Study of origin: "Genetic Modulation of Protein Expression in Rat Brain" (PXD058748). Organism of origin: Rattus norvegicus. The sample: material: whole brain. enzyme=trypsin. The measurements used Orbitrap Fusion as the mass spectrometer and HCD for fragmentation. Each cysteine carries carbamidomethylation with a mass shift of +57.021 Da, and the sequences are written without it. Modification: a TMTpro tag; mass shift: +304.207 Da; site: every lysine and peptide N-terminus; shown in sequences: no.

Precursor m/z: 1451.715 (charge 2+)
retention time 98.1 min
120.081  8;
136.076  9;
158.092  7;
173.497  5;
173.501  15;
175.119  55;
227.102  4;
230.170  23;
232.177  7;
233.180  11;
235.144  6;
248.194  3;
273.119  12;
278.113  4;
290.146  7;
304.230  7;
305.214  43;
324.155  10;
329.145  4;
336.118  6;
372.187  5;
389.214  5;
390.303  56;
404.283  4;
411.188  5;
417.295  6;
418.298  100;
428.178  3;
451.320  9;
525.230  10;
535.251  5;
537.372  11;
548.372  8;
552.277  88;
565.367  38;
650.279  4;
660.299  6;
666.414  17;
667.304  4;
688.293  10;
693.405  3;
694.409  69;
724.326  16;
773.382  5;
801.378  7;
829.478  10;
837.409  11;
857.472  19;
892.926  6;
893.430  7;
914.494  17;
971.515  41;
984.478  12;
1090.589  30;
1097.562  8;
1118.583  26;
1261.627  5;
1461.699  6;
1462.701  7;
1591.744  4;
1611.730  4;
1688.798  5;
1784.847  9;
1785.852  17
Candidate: LFEYGGFPPESNYLFLGDYVDR
Reliability: 99%
Matched intensity: 85%; Cleavages seen: 17 of 21; Precursor neutral mass: 2901.415 Da; Order taken from the database: P8-E10, S11-Y13
Assignments:
175.12  y(1)
290.15  y(2)
389.21  y(3)
552.28  y(4)
667.30  y(5)
724.33  y(6)
837.41  y(7)
984.48  y(8)
1097.56  y(9)
1461.70  y(12)
1784.85  y(15)
892.93  y(15)^2
418.30  b(1)
565.37  b(2)
694.41  b(3)
857.47  b(4)
914.49  b(5)
971.52  b(6)
1118.58  b(7)
158.09  y(1)-NH3
273.12  y(2)-NH3
372.19  y(3)-NH3
535.25  y(4)-NH3
650.28  y(5)-NH3
390.30  a(1)
537.37  a(2)
666.41  a(3)
829.48  a(4)
1090.59  a(7)
227.10  int. PE
278.11  int. NY
324.16  int. PPE
336.12  int. GDY
411.19  int. PPES
428.18  int. PESN
525.23  int. PPESN
688.29  int. PPESNY
120.08  imm F
136.08  imm Y
305.21  whole tag
893.43  y(15)^2 iso1
1462.70  y(12) iso1
1785.85  y(15) iso1